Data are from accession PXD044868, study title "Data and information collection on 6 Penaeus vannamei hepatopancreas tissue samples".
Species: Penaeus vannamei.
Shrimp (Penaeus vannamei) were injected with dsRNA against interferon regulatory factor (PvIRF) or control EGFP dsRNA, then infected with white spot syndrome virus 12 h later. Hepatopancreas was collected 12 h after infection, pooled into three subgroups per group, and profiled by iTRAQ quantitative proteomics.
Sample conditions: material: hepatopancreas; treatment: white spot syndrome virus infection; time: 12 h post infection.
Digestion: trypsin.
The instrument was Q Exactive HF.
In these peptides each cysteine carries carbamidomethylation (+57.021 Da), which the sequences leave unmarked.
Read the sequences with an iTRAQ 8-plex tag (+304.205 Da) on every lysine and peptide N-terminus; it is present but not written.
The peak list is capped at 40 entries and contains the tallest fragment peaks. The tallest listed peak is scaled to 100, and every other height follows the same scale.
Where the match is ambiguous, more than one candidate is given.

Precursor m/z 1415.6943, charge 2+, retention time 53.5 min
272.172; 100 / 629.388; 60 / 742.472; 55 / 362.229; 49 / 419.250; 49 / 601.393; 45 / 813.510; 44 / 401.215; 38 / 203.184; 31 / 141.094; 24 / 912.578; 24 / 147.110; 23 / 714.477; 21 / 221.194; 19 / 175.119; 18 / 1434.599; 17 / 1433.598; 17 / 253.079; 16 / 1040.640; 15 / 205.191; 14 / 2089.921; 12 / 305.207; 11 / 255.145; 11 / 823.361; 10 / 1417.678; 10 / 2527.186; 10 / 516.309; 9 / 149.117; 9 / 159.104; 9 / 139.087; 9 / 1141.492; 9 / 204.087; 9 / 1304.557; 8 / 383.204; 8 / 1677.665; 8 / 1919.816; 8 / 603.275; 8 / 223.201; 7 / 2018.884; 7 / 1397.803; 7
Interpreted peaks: y_1 175.119 | y_2 272.172 | y_3 401.215 | y_5 603.275 | y_7 823.361 | y_10 1141.492 | y_11 1304.557 | y_12 1433.598 | y_14 1677.665 | b_1 362.229 | b_2 419.250 | b_3 516.309 | b_4 629.388 | b_5 742.472 | b_6 813.510 | b_7 912.578 | b_8 1040.640 | b_11 1397.803 | y_2-NH3 255.145 | y_3-H2O 383.204 | a_5 714.477 | y_12 isotope 1434.599
Call: GGPIIAVQIEN(deam)EYGNFGYSDEPR [99%]
Modifications: deamidation on N11; Chemical formula: C119[13C]7H188N31[15N]O42; Explained intensity: 68%; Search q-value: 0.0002; Species: Penaeus vannamei; Residues whose order the peaks leave open: E10-N11, G14-F16, G17-Y18, S19-D20